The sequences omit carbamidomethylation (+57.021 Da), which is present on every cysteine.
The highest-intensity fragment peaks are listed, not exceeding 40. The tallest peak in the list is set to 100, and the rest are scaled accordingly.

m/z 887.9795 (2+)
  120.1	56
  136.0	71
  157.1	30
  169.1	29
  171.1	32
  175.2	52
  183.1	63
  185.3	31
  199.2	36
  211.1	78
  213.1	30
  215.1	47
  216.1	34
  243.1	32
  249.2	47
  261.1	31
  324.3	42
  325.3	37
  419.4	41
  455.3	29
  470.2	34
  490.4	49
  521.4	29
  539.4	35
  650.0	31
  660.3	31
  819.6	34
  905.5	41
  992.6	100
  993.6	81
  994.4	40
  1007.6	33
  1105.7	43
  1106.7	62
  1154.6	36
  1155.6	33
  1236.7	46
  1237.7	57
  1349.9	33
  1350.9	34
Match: NTPIIMISSGTGIAPFR (99%)
Modified residues: none
Calculated monoisotopic mass: 1773.9447 Da
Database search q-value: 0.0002
Measured neutral mass: 1773.944 Da
Residues whose order the peaks leave open: N1-I4, S9-I13, P15-F16
Identified fragments: 120.1 [F immonium], 157.1 [y1-H2O], 175.2 [y1], 199.2 [b2-NH3], 419.4 [y3], 490.4 [y4], 521.4 [b5-H2O], 539.4 [b5], 905.5 [y9], 992.6 [y10], 993.6 [y10 isotope], 1105.7 [y11], 1154.6 [b12-H2O], 1155.6 [b12-H2O isotope], 1236.7 [y12], 1349.9 [y13], 1350.9 [y13 isotope]

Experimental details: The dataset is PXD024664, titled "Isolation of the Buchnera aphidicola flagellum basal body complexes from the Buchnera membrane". Sample species: Buchnera aphidicola str. APS (Acyrthosiphon pisum). Conditions of this sample: strain: APS (symbiont of Acyrthosiphon pisum); material: Buchnera cells isolated from pea aphids; host: Acyrthosiphon pisum line LSR1, 4th instar. The digest was prepared with trypsin. The peptides were measured on Orbitrap Fusion. Fragment tolerance: 0.5 m/z.